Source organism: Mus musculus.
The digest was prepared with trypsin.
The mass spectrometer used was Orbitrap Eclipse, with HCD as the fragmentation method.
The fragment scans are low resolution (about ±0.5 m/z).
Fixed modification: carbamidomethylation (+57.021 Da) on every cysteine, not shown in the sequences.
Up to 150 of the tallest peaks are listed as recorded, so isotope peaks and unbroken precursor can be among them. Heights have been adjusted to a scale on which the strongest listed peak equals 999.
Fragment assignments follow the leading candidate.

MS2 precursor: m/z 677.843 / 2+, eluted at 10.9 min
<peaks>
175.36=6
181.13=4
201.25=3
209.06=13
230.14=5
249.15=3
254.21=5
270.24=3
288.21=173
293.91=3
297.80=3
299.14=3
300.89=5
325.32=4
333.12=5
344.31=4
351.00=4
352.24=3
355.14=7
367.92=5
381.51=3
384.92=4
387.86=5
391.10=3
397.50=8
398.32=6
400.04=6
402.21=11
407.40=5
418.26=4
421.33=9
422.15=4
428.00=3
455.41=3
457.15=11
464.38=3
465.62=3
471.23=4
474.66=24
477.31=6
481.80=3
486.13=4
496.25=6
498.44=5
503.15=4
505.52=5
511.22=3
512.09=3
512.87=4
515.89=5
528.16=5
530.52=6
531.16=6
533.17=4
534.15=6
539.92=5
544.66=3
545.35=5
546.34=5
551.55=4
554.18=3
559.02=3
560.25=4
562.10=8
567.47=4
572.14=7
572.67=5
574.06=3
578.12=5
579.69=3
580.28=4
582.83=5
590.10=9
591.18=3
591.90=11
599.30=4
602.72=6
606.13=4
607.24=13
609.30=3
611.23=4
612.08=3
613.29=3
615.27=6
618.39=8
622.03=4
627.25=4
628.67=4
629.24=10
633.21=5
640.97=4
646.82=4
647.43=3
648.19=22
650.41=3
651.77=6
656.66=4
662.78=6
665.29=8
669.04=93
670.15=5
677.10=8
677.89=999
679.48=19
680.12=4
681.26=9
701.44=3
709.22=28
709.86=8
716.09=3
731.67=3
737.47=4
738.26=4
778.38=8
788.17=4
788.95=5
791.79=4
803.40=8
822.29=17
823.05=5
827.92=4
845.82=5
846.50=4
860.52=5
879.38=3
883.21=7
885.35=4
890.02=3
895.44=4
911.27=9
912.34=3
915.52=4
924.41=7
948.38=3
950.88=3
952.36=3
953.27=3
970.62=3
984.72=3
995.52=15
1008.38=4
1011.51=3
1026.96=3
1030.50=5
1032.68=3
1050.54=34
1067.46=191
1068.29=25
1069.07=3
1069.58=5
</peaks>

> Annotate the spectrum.
y2 +LR at 288.21, y6 at 618.39, y10 at 846.50, y12 +PS at 1030.50, b2 +RP at 254.21, b3 +A at 325.32, b11 at 895.44, b13 +GD at 1067.46, y11-H2O at 915.52, b13-NH3 at 1050.54, prec-H2O^2 at 669.04, b13 13C at 1068.29

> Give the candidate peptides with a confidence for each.
  RPAPSGGGGASGDLR [fairly high, 95%]

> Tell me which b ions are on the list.
b2, b3, b11 and b13.

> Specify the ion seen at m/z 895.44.
The ion b11 accounts for m/z 895.44: the first 11 residues (RPAPSGGGGAS), charge 1+.

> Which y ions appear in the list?
y2, y6, y10 and y12.